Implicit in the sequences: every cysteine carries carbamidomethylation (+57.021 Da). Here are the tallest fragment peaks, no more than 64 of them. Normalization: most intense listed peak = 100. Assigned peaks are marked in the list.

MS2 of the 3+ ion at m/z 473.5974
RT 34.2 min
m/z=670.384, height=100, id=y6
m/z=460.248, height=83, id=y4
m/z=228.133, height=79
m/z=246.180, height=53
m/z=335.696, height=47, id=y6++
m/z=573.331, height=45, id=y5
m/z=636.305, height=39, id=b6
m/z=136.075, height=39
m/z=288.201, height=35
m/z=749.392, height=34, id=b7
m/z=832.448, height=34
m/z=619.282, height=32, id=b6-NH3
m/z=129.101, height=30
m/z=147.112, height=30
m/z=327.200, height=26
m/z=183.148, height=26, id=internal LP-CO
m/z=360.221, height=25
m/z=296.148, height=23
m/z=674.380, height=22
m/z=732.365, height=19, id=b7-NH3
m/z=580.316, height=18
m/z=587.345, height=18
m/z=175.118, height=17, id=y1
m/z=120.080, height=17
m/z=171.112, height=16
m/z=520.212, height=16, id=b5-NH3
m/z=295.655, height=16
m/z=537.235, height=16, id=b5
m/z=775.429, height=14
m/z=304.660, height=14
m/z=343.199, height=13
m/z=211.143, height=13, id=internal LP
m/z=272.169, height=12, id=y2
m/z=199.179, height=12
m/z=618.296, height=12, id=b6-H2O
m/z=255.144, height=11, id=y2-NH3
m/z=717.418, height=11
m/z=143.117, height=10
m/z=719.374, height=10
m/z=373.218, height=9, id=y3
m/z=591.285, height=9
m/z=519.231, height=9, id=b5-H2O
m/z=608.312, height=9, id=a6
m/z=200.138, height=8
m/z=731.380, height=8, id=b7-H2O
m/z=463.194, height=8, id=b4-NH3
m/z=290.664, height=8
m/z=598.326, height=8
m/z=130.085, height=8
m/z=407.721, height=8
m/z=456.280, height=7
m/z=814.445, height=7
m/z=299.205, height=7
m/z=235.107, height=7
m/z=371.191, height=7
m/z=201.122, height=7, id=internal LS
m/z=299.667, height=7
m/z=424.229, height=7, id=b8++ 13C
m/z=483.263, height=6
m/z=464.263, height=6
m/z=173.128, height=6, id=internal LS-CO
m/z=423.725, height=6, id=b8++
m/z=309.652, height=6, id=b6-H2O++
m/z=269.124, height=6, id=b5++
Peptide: QDVHGVLPLSTPR
Estimated confidence: very strong, 99%
Alternatives: -
Elemental formula: C62H103N19O19 | Theoretical neutral mass: 1417.7678 Da | Share of listed intensity explained: 48% | Cleavages seen: 8 of 12 | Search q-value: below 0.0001 | Taxon: Caenorhabditis elegans | Observed mass: 1417.770 Da

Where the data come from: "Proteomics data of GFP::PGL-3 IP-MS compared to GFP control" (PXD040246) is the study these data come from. Material from Caenorhabditis elegans was analysed. Enzyme: trypsin. The instrument was Orbitrap Exploris 480, and the fragmentation method was HCD.